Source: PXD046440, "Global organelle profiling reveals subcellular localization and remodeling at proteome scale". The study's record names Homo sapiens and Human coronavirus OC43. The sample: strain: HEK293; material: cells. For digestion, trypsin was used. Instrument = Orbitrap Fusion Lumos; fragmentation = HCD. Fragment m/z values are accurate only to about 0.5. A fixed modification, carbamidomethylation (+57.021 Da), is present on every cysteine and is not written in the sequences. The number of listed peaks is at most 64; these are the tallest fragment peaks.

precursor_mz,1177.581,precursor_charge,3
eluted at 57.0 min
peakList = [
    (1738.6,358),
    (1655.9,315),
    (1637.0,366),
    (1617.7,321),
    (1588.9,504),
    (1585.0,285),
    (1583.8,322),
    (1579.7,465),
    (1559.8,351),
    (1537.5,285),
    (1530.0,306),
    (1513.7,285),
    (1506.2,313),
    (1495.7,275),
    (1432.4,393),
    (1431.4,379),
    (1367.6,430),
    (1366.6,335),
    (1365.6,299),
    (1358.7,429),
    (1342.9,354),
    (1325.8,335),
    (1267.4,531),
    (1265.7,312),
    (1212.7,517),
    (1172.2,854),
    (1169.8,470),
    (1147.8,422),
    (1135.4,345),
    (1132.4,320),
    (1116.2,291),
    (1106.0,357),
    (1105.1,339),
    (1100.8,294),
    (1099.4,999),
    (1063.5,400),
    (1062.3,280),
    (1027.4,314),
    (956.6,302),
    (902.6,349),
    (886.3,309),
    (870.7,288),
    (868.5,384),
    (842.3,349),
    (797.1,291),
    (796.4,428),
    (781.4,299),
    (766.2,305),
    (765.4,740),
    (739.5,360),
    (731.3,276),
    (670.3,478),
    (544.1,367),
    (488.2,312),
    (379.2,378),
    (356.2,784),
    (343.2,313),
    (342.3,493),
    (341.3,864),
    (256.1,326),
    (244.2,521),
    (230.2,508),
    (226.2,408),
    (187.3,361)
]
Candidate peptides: {"FAHTNVESLVNEYDDN[Deamidated]GEGIILFRPSHLTNK": 0.70, "FAHTNVESLVNEYDDNGEGIILFRPSHLTNK picked at isotope +1": 0.10, "other": 0.20}
Measured neutral mass: 3529.721 Da
Interpreted peaks (best match): b3 = 356.2, b6 = 670.3, b7-18 = 781.4, y7 = 796.4, b8 = 886.3, y17^2 = 956.6, y9 = 1099.4, y29^3 = 1105.1, y10 = 1212.7, y11 = 1325.8, y24^2 = 1366.6, y25^2 = 1431.4, y13 = 1495.7, y27^2 = 1537.5